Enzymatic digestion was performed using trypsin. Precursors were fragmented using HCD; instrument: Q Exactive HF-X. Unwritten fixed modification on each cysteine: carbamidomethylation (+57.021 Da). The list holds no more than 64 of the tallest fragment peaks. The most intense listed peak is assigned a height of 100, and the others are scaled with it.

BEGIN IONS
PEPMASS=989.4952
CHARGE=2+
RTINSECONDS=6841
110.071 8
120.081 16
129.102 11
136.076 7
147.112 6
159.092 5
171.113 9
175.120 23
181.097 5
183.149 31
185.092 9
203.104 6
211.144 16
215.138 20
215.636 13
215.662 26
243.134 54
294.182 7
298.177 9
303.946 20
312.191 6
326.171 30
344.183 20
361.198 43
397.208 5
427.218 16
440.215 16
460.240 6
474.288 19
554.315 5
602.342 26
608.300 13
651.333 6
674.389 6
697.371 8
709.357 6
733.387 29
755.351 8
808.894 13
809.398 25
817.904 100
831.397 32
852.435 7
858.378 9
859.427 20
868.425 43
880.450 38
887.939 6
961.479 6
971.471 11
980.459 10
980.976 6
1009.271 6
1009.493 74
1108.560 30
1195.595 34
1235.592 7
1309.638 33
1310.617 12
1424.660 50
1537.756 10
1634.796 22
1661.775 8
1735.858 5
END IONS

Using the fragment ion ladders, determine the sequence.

The neutral mass is 1976.976 Da for the 2+ precursor at m/z 989.4952.

The y ions, taken from the C-terminus, build up from water plus a proton (19.018):
y1 175.120: +156.102 = R
y2 361.198: +186.078 = W
y3 474.288: +113.090 = L/I
y4 602.342: +128.054 = Q
y5 733.387: +131.045 = M
y6 880.450: +147.063 = F
y7 1009.493: +129.043 = E
y8 1108.560: +99.067 = V
y9 1195.595: +87.035 = S
y10 1309.638: +114.043 = N
y11 1424.660: +115.022 = D
y12 1537.756: +113.096 = L/I
y13 1634.796: +97.040 = P
y14 1735.858: +101.062 = T
Intact peptide (MH+) less the final y ion: 242.13 = possibly E + L/I, or K + N (order not shown)

For the b series, read from the N-terminus and start from a proton (1.007):
b2 243.134: +242.127 = possibly E + L/I, or K + N (order not shown)
b3 344.183: +101.049 = T
b5 554.315: +210.132 = possibly L/I + P (order not shown)

Partial sequence: (242.127 Da)TPLDNSVEFMQLWR. Each L may be isoleucine.

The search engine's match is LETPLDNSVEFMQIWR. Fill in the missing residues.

242.127 Da is LE, whose residues add up to 242.127.
Its calculated mass is 1976.967 Da, and the precursor gives 1976.976.

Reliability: 99%
Assignments:
  120.08 imm F
  159.09 imm W
  175.12 y(1)
  183.15 internal-PL-CO
  211.14 internal-PL
  215.14 a(2)
  243.13 b(2)
  294.18 internal-TPL-H2O
  312.19 internal-TPL
  326.17 b(3)-H2O
  344.18 b(3)
  361.20 y(2)
  427.22 internal-TPLD
  440.22 internal-PLDN
  474.29 y(3)
  554.32 b(5)
  602.34 y(4)
  651.33 b(6)-H2O
  733.39 y(5)
  808.89 y(13)-H2O^2
  809.40 y(13)-NH3^2
  817.90 y(13)^2
  859.43 y(14)-H2O^2
  868.43 y(14)^2
  880.45 y(6)
  980.98 p-NH3^2
  1009.49 y(7)
  1108.56 y(8)
  1195.60 y(9)
  1309.64 y(10)
  1424.66 y(11)
  1537.76 y(12)
  1634.80 y(13)
  1735.86 y(14)